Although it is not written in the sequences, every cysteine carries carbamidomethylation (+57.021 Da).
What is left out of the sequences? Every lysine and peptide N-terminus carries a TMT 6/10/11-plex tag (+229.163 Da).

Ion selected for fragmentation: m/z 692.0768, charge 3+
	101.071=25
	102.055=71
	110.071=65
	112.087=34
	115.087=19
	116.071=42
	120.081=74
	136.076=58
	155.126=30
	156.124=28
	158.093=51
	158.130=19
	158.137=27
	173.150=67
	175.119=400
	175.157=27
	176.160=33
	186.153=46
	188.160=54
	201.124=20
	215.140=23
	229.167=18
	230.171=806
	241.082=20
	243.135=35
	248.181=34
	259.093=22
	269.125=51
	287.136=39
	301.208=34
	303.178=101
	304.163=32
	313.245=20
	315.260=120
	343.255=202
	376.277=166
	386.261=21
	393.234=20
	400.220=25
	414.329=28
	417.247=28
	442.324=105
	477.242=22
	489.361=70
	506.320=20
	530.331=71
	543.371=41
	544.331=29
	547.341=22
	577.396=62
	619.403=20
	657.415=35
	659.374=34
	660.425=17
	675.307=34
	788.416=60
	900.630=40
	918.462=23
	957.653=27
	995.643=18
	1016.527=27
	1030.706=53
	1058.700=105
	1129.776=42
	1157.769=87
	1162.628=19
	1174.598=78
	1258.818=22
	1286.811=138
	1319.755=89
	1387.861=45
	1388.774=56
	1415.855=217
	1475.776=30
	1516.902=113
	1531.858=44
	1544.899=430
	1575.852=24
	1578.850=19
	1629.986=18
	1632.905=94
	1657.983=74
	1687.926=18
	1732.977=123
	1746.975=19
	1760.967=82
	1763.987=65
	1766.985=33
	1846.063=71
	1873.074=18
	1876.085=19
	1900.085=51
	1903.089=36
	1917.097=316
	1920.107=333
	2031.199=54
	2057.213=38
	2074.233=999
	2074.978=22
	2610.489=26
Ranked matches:
1) LVTKGTVEEEIIER (99%)
Precursor error: -0.1 ppm
Intensity explained: 61%
Bonds covered: 13 of 13
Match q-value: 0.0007
Species: Homo sapiens
Fragment ions: 102.06 = Imm-E, 112.09 = Imm-R-NH3, 158.09 = y1-NH3, 175.12 = y1, 230.17 = whole tag, 287.14 = y2-NH3, 304.16 = y2, 315.26 = a1, 343.26 = b1, 400.22 = y3-NH3, 414.33 = a2, 417.25 = y3, 442.32 = b2, 530.33 = y4, 543.37 = b3, 659.37 = y5, 788.42 = y6, 900.63 = b4, 957.65 = b5, 1016.53 = y8, 1030.71 = a6, 1058.70 = b6, 1129.78 = a7, 1157.77 = b7, 1174.60 = y10, 1258.82 = a8, 1286.81 = b8, 1387.86 = a9, 1415.86 = b9, 1516.90 = a10, 1531.86 = y11, 1544.90 = b10, 1629.99 = a11, 1632.91 = y12, 1657.98 = b11, 2074.23 = precursor

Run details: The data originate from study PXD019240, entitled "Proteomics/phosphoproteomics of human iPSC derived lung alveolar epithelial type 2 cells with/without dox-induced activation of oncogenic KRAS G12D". The sample comes from Homo sapiens. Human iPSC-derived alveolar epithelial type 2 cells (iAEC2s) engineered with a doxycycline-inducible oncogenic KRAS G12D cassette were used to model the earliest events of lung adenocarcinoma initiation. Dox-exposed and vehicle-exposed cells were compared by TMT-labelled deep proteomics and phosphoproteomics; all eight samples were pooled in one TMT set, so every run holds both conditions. Conditions of this sample: strain: iPSC line with NKX2-1 GFP and SFTPC tdTomato reporters; material: iPSC-derived alveolar epithelial type 2 cells; genotype: doxycycline-inducible KRAS G12D in AAVS1; extract: whole proteome; tmt mix: doxycycline vs vehicle. Digest: trypsin. Spectrometer: Q Exactive HF-X. Peaks come from MaxQuant's processed lists, in which most multiply charged fragments are given as 1+.